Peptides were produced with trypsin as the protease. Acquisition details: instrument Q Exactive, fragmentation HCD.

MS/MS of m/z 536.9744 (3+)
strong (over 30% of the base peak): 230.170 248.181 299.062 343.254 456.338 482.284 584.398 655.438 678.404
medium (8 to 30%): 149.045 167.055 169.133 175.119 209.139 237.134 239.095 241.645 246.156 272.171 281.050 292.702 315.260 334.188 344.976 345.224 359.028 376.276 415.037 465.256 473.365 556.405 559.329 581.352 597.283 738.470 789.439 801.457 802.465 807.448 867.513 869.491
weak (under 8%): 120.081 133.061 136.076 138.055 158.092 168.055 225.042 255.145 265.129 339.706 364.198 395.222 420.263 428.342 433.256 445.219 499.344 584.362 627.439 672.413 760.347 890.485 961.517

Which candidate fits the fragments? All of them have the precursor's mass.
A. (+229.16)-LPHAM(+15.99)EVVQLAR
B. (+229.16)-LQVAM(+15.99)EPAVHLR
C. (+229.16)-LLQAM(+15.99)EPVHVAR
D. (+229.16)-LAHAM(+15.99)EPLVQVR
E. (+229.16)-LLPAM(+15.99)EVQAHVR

C
b and y ions matched to peaks: 4 for A, 2 for B, 14 for C, 2 for D and 5 for E.

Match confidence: 0.99
Peak assignments:
- y1 +R, 175.119
- y2 +A, 246.156
- y3 +V, 345.224
- y4 +H, 482.284
- y4(2+), 241.645
- y5 +V, 581.352
- y6 +P, 678.404
- y6(2+), 339.706
- y7 +E, 807.448
- b1 +(+229.16)-L, 343.254
- b2 +L, 456.338
- b3 +Q, 584.398
- b4 +A, 655.438
- b5 +M(+15.99), 802.465
- y1-17, 158.092
- y4-17, 465.256
- y7-18, 789.439
- y7-18(2+), 395.222
- y8-64, 890.485
- y9-64, 961.517
- b5-64, 738.470
- b6-64, 867.513
- a1, 315.260
- a2, 428.342
- a3, 556.405
- a4, 627.439
- int VH-28, 209.139
- int VH, 237.134
- int PVH, 334.188
- int PVHV, 433.256
- cleaved tag, 230.170